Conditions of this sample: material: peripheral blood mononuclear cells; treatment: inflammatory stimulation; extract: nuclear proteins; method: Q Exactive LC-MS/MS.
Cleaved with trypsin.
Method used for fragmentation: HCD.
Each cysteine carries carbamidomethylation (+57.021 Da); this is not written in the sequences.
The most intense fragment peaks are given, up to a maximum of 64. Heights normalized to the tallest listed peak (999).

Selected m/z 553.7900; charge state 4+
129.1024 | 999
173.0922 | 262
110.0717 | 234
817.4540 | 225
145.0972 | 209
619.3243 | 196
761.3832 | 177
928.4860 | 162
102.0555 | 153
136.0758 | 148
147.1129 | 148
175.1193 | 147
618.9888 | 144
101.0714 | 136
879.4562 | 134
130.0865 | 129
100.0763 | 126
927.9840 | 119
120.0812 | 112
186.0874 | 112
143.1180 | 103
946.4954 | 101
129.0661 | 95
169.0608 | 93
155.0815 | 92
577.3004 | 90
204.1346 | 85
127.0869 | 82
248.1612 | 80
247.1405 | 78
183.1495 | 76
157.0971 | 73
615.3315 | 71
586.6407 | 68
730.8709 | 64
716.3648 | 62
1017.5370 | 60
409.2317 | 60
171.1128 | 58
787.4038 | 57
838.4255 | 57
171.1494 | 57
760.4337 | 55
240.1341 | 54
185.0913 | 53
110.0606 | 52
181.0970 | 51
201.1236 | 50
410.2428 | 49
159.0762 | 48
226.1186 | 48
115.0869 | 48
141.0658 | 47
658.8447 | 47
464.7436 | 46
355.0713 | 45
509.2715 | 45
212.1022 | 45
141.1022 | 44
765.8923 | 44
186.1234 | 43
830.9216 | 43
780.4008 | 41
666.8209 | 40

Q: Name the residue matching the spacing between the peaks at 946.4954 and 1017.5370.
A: Measured gap 71.0416 versus residue mass 71.0371: a match to alanine (A).

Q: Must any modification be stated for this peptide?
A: Modifications to report: none.

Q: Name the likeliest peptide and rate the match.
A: ATGQPPSKEGLEAEGGGLRETK (prob. 90%)

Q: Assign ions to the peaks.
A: y1 at 147.1129 | y2 at 248.1612 | y7 at 760.4337 | y8 at 817.4540 | y8^2+ at 409.2317 | y9 at 946.4954 | y10 at 1017.5370 | y10^2+ at 509.2715 | y13^2+ at 658.8447 | y16^2+ at 830.9216 | y17^2+ at 879.4562 | y17^3+ at 586.6407 | y18^2+ at 927.9840 | y18^3+ at 618.9888 | b2 at 173.0922 | y1-18 at 129.1024 | y1-17 at 130.0865 | y9-18 at 928.4860 | y9-18^2+ at 464.7436 | b2-18 at 155.0815 | b3-18 at 212.1022 | a2 at 145.0972 | internal PPSK at 410.2428 | Imm-Q at 101.0714 | Imm-E at 102.0555 | y18^3+ isotope at 619.3243